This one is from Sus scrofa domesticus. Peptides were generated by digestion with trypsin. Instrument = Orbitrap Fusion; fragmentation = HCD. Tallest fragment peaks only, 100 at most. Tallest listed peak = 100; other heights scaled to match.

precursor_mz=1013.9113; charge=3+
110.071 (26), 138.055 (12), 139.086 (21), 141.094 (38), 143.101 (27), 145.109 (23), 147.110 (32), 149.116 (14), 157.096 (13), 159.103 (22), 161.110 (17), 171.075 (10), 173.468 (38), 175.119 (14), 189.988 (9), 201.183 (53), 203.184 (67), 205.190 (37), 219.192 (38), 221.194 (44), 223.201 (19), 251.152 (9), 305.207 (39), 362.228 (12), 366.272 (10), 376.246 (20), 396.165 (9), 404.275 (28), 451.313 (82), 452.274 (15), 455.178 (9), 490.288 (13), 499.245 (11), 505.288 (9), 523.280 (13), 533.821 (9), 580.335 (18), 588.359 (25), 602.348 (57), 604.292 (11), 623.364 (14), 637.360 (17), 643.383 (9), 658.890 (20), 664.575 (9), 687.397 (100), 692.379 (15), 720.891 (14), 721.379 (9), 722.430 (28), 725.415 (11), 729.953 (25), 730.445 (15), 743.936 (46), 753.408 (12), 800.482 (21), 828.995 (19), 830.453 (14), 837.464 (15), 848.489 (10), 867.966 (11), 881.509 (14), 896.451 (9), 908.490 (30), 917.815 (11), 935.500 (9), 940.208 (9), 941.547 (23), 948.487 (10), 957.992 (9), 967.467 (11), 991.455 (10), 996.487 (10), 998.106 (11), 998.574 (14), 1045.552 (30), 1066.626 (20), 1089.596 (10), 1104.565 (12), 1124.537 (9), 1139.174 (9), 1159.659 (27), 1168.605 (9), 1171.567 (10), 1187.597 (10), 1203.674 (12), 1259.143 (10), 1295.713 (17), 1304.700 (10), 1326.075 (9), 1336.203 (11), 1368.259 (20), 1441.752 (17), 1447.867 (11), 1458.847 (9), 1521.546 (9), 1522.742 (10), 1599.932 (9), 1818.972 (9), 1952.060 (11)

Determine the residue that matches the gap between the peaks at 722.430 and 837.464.
Measured gap 115.034 versus residue mass 115.027: a match to aspartate (D).

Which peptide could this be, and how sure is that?
(itraq8)-AK(itraq8)EEHLGILGPQLHADVGDK(itraq8)
Reliability: firm

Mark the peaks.
110.071 = immonium H, 376.246 = b(1), 451.313 = y(1), 523.280 = y(7)++, 533.821 = b(4)++, 602.348 = b(5)++, 623.364 = y(3), 658.890 = b(6)++, 687.397 = b(7)++, 692.379 = y(10)++, 720.891 = y(11)++, 722.430 = y(4), 743.936 = b(8)++, 800.482 = b(9)++, 828.995 = b(10)++, 837.464 = y(5), 908.490 = y(6), 941.547 = b(12)++, 998.106 = b(13)++, 1045.552 = y(7), 1066.626 = b(4), 1159.659 = b(16)++, 1203.674 = b(5), 1599.932 = b(9)

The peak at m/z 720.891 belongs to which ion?
Peak m/z 720.891 -> y(11)++: the last 11 residues (GPQLHADVGDK), charge 2+.

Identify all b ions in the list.
b1, b4, b5, b6, b7, b8, b9, b10, b12, b13 and b16.

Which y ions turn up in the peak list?
y1, y3, y4, y5, y6, y7, y10 and y11.

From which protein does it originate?
Ceruloplasmin (I3VKE6), residues 800 to 819; number of other genes with the same peptide: 2.